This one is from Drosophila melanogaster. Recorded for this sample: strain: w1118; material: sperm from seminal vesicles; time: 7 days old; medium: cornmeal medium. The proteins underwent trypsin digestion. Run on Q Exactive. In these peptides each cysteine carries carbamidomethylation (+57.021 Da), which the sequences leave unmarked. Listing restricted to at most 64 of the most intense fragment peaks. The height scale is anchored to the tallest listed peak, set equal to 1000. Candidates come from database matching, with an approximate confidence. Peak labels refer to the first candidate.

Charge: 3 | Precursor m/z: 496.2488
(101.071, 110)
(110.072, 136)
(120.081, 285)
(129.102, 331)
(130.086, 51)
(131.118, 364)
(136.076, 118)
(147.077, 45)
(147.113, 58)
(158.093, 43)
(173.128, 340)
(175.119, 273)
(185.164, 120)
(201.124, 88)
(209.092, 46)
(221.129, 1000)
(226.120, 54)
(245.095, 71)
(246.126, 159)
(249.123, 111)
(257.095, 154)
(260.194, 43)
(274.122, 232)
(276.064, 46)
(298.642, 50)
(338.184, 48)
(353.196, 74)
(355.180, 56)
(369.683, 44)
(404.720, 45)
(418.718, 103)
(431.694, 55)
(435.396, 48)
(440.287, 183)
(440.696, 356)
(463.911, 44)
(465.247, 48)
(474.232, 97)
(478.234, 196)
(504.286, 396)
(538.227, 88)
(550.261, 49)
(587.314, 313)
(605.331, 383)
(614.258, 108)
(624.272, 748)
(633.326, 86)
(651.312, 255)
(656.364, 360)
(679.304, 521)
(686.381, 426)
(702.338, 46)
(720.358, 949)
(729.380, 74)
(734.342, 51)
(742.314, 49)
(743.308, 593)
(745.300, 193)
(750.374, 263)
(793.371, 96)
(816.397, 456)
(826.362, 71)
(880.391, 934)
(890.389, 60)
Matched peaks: 101.071 Q immonium, 110.072 H immonium, 158.093 y1-NH3, 175.119 y1, 226.120 b2-H2O, 418.718 b7++, 474.232 y4-CH4SO, 538.227 y4, 587.314 y5-CH4SO, 624.272 b5, 651.312 y5, 686.381 y6-CH4SO, 750.374 y6
Rank 1: DKQDHIVIM(+15.99)SER
Conf.: 90%
Mods: oxidation on M9
Elemental formula: C61H103N19O22S
Share of listed intensity explained: 22%
Bond coverage: 5 of 11
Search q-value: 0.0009
Protein match: Male fertility factor kl3 (kl-3, A8Y5B7)
Position in protein: 3154-3165